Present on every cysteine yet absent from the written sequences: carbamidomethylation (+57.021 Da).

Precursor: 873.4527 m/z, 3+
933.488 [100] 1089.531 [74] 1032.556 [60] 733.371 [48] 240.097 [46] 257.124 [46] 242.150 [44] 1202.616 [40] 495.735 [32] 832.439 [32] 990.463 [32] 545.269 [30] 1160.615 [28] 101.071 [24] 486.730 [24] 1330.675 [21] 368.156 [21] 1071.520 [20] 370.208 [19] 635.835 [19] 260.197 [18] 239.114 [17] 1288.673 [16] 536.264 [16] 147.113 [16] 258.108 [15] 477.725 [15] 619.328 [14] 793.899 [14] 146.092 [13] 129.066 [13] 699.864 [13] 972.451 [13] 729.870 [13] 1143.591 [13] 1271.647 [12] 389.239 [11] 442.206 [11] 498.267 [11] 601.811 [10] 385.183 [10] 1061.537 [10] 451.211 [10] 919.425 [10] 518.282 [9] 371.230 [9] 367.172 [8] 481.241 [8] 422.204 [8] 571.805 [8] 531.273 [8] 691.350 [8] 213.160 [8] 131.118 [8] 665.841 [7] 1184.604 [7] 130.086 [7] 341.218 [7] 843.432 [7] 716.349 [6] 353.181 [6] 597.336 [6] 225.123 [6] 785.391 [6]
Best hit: EQFERQTAVLQQQVTVNTEELK (99%)
Modified residues: none | Monoisotopic mass: 2617.3348 Da | Error: +0.6 ppm | Cleavages seen: 16 of 21 | From protein: Keratin, type I cytoskeletal 20 (KRT20, P35900) | Taxon: Homo sapiens | Precursor neutral mass: 2617.336 Da
Explained peaks: y8 = 933.49, b9 = 1089.53, y9 = 1032.56, y6 = 733.37, b2-H2O = 240.10, internal QQ = 257.12, internal LQ = 242.15, b10 = 1202.62, b8^2 = 495.74, y7 = 832.44, b8 = 990.46, b9^2 = 545.27, y10 = 1160.62, immonium Q = 101.07, b8-H2O^2 = 486.73, b11 = 1330.68, b9-H2O = 1071.52, internal LQQ = 370.21, y11-H2O^2 = 635.84, y2 = 260.20, y11 = 1288.67, b9-H2O^2 = 536.26, y1 = 147.11, b2 = 258.11, y5 = 619.33, b13^2 = 793.90, y12-H2O^2 = 699.86, b8-H2O = 972.45, b12^2 = 729.87, y10-NH3 = 1143.59, y11-NH3 = 1271.65, y3 = 389.24, internal LQQQ = 498.27, b10^2 = 601.81, internal QQQ = 385.18, a9 = 1061.54, b7-H2O^2 = 451.21, b7 = 919.43, y4 = 518.28, y3-H2O = 371.23, y10-H2O^2 = 571.81, internal VL = 213.16, b11^2 = 665.84, b10-H2O = 1184.60, y1-NH3 = 130.09, internal VLQ = 341.22, b14^2 = 843.43, y6-NH3 = 716.35, b13-NH3^2 = 785.39

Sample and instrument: The sample material stems from Homo sapiens. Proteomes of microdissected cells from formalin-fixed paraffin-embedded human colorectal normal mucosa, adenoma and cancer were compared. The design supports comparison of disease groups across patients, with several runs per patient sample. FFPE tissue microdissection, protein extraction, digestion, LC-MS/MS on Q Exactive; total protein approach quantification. The proteins were cleaved with trypsin. Ion dissociation was performed by HCD.